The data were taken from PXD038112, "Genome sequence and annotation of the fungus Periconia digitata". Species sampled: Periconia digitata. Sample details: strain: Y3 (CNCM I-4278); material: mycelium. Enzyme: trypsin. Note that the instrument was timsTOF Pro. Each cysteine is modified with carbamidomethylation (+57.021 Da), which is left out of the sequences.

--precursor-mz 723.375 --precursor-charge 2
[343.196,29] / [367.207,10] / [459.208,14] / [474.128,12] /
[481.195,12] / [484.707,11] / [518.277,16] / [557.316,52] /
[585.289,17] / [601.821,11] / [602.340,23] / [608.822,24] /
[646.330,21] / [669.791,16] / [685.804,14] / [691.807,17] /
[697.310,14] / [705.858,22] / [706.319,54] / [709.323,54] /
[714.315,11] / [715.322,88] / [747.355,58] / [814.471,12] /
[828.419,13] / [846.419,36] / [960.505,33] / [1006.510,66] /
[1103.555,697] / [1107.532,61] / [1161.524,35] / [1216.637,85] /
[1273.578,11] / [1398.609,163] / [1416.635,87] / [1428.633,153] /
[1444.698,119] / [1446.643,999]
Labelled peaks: 518.277 (y4+), 1006.510 (y8+), 1103.555 (y9+ +P), 1216.637 (y10+ +L), 608.822 (y10++), 343.196 (b3+ +TQL), 715.322 (int PPDYIE)
Proposed peptides: {"TQLPPDYIELEK": "90%"}
Chemical formula: C66H104N14O22
Share of listed intensity explained: 32%
Bonds covered: 4 of 11
Neutral mass: 1444.735 Da
Residues whose order the peaks leave open: T1-Q2, P5-I8, E9-K12